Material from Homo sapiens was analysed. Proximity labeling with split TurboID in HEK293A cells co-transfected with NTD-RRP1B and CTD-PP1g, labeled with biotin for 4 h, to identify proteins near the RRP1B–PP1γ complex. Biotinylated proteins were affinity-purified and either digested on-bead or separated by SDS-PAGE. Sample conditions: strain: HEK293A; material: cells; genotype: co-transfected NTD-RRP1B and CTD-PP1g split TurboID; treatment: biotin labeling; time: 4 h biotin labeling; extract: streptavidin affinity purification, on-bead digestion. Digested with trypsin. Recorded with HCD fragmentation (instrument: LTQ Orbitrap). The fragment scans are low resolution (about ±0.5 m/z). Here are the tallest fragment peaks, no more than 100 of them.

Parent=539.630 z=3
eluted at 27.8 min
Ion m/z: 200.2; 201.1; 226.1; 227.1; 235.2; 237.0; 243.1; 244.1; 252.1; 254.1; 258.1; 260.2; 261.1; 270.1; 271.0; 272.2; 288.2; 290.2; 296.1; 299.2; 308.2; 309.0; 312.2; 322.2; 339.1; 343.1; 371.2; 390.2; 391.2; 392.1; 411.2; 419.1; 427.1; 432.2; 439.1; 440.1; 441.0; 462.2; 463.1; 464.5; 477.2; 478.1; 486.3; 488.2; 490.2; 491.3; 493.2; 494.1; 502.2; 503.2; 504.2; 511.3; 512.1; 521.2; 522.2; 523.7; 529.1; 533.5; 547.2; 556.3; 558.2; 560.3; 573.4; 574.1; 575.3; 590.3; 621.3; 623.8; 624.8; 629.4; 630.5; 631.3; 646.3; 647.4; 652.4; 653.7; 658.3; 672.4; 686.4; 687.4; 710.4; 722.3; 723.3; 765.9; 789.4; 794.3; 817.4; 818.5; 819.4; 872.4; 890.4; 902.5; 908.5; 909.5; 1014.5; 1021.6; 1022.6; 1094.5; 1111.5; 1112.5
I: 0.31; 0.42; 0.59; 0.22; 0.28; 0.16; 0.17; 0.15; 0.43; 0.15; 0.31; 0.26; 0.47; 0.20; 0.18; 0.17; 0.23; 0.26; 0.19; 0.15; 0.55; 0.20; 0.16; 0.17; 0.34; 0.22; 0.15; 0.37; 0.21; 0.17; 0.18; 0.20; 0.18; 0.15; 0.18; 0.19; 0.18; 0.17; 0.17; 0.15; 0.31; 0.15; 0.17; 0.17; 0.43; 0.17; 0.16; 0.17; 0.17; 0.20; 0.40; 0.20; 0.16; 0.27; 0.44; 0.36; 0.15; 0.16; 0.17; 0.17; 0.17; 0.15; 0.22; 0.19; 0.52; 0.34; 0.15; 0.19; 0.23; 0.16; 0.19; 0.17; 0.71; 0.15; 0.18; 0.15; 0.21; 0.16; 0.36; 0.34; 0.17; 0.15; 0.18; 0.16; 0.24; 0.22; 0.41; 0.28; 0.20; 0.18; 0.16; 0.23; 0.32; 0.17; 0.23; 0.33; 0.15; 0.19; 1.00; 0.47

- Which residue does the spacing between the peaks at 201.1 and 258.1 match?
  Between the peaks lies a gap of 57.0, matching glycine (G), for which the residue mass is 57.0.

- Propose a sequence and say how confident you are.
  AEGIPKIYVAANSGAR
Probability correct: 99%

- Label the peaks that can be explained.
  201.1 (b2), 258.1 (b3), 371.2 (b4), 390.2 (y4), 486.3 (b9(2+) or y5-H2O), 504.2 (y5), 511.3 (y10(2+)), 522.2 (b10(2+)), 558.2 (y6-NH3), 575.3 (y6), 623.8 (y12(2+)), 646.3 (y7), 647.4 (y7+i), 686.4 (b14(2+)), 872.4 (b8), 908.5 (y9), 909.5 (y9+i), 1021.6 (y10), 1022.6 (y10+i)

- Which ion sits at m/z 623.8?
  m/z 623.8 is due to y12(2+), that is, the last 12 residues (PKIYVAANSGAR), charge 2+.

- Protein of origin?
  Acetyl-CoA carboxylase 2 (ACACB, O00763), residues 1819 to 1834.